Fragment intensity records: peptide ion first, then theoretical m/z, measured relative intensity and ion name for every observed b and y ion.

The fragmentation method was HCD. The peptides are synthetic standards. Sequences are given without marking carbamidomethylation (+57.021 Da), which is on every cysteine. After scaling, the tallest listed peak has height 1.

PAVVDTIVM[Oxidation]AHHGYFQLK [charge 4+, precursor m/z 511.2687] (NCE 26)
<peaks>
673.837 (1.000) y11++
624.303 (0.399) y10++
583.309 (0.283) b6+
482.261 (0.149) b5+
449.561 (0.137) y11+++
730.379 (0.105) y12++
550.785 (0.075) y9++
592.303 (0.073) y15+++
268.166 (0.070) b3+
367.234 (0.060) b4+
696.393 (0.057) b7+
515.267 (0.055) y8++
487.255 (0.052) y12+++
169.097 (0.049) b2+
755.409 (0.041) y6+
838.417 (0.037) y14++
892.468 (0.036) y7+
698.387 (0.029) y5+
147.113 (0.028) y1+
260.197 (0.025) y2+
780.903 (0.024) y13++
446.737 (0.022) y7++
535.324 (0.019) y4+
520.938 (0.016) y13+++
416.538 (0.015) y10+++
887.951 (0.015) y15++
388.255 (0.009) y3+
503.250 (0.009) b14+++
644.329 (0.009) b12++
1100.564 (0.007) y9+
795.461 (0.007) b8+
594.959 (0.004) b16+++
1029.526 (0.004) y8+
649.005 (0.004) y17+++
349.697 (0.002) y5++
</peaks>

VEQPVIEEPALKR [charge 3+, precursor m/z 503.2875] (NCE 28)
<peaks>
576.343 (1.000) y10++
584.388 (0.282) y5+
229.118 (0.250) b2+
478.282 (0.217) y8++
955.557 (0.205) y8+
842.473 (0.195) y7+
713.430 (0.121) y6+
357.177 (0.120) b3+
292.698 (0.118) y5++
421.740 (0.092) y7++
527.816 (0.087) y9++
640.372 (0.068) y11++
704.893 (0.064) y12++
175.119 (0.049) y1+
1054.625 (0.041) y9+
1151.678 (0.035) y10+
487.335 (0.024) y4+
416.298 (0.020) y3+
357.219 (0.019) y6++
553.298 (0.018) b5+
303.214 (0.018) y2+
666.382 (0.013) b6+
795.425 (0.010) b7+
454.230 (0.010) b4+
667.372 (0.006) b12++
</peaks>

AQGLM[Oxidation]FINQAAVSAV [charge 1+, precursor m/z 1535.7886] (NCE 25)
<peaks>
1260.641 (1.000) b12+
1161.572 (0.720) b11+
1090.535 (0.660) b10+
1019.498 (0.535) b9+
777.396 (0.432) b7+
891.439 (0.392) b8+
1347.673 (0.230) b13+
664.312 (0.219) b6+
759.400 (0.199) y8+
1418.710 (0.181) b14+
517.244 (0.074) b5+
645.357 (0.059) y7+
872.484 (0.051) y9+
1336.693 (0.044) y13+
370.208 (0.024) b4+
</peaks>